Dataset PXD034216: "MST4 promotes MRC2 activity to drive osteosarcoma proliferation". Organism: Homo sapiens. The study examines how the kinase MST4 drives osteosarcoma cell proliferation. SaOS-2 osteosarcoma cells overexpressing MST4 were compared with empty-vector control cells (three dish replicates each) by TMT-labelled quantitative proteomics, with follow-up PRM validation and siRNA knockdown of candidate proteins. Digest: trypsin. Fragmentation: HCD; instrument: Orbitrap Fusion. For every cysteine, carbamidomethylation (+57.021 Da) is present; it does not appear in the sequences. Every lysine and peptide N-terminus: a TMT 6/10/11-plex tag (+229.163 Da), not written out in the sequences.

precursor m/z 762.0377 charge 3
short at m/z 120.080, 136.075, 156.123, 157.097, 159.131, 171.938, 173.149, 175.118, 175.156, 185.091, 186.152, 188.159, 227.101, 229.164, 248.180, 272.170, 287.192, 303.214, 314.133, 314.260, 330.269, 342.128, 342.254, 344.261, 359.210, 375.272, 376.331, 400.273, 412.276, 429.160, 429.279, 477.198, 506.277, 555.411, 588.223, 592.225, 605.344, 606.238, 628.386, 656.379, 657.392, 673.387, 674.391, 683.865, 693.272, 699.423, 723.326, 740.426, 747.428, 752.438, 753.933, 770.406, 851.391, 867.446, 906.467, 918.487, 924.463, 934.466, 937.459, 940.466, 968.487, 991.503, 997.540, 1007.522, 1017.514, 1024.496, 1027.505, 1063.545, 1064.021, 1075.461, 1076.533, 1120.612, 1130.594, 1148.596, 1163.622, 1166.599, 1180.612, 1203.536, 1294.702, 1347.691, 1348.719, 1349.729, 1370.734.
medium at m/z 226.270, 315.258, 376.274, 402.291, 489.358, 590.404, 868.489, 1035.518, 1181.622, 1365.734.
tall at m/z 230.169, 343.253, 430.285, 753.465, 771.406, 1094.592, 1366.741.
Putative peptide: EFVFDTIQSHQYQCPR, probability 90%
Modifications: only the fixed ones
Chemical formula: C99[13C]4H151N26[15N]O30S
Share of listed intensity explained: 19%
Cleavages seen: 11 of 15
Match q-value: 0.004
Protein match: TNF receptor-associated factor 4 (TRAF4, Q9BUZ4)
Location: 201-216
Protein's organism: Homo sapiens
Measured neutral mass: 2283.091 Da
Order taken from the database: F4-D5, S9-H10, Y12-C14
Ions assigned: {"intact tag": 230.169, "b5": 867.446, "y5": 723.326, "b3": 605.344, "y6": 851.391, "b2": 506.277, "F immonium": 120.080, "b6": 968.487, "y1": 175.118, "Y immonium": 136.075, "y8": 1075.461, "y9": 1203.536, "b7-H2O": 1063.545, "b1": 359.210, "y2": 272.170}